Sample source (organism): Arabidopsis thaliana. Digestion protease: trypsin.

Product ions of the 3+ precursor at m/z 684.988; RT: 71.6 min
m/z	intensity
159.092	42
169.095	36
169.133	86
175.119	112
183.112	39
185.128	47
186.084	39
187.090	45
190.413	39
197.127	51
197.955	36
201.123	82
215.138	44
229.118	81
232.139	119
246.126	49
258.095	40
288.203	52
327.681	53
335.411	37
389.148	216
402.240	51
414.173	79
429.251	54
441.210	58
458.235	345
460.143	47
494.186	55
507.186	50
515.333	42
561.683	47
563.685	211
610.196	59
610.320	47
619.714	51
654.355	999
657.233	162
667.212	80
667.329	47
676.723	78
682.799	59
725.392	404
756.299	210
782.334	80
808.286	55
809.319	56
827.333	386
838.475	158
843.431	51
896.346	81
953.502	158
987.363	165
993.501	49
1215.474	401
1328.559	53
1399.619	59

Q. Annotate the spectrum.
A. internal AP (169.095), internal PV-CO (169.133), y1 (175.119), internal IA (185.128), internal PV (197.127), internal LD-CO (201.123), internal LD (229.118), y2 (232.139), y6²⁺ (327.681), internal C[Carbamidomethyl]LD (389.148), b8²⁺ (414.173), y4-NH3 (441.210), y4 (458.235), b9²⁺ (494.186), y6 (654.355), b6 (657.233), y7 (725.392), b7 (756.299), b8-H2O (809.319), b8 (827.333), y8 (838.475), y9 (953.502), b9 (987.363), b11 (1215.474), b12 (1328.559)

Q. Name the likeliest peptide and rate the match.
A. HEMSGDVAC[Carbamidomethyl]LDIAPVPEGR - near certain, 99%

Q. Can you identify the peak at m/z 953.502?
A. m/z 953.502, ion y9, the last 9 residues (DIAPVPEGR), charge 1+.

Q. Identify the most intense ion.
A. The ion y6 gives the peak at m/z 654.355; it corresponds to the last 6 residues (PVPEGR), charge 1+.

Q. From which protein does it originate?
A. Spliceosome-associated protein 130 A (SAP130A, P0DKL4), residues 578 to 596; the same sequence is also encoded elsewhere (other genes: 2).

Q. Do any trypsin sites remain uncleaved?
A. None present.